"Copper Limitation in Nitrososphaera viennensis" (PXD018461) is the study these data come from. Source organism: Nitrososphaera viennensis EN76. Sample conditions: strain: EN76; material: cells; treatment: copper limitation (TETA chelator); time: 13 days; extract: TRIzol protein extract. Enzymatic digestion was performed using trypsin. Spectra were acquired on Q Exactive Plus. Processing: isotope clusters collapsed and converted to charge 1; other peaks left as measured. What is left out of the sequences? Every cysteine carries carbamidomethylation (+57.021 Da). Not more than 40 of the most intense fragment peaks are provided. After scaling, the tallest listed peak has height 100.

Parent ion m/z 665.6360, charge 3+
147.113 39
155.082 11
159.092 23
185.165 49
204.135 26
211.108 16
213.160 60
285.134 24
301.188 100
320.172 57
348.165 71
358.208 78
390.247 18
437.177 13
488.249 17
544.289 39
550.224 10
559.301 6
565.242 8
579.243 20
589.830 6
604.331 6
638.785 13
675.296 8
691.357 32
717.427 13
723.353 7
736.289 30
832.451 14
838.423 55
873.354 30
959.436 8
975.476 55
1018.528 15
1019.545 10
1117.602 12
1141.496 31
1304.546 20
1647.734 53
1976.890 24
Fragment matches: 301.188 (y3); 358.208 (y4); 348.165 (b3); 320.172 (a3); 838.423 (y7); 975.476 (y8); 1647.734 (y14); 544.289 (y5); 147.113 (y1); 691.357 (y6); 873.354 (b8); 736.289 (b7); 204.135 (y2); 285.134 (internal HF); 159.092 (immonium W); 1304.546 (b11); 579.243 (b10^2); 488.249 (y8^2); 211.108 (b2); 437.177 (b8^2); 155.082 (internal GP); 550.224 (b5)
Matches:
1. IN[-17.0265]HSDGEHFHFFWGPGK, 70%
2. other, 30%
Neutral mass: 1993.886 Da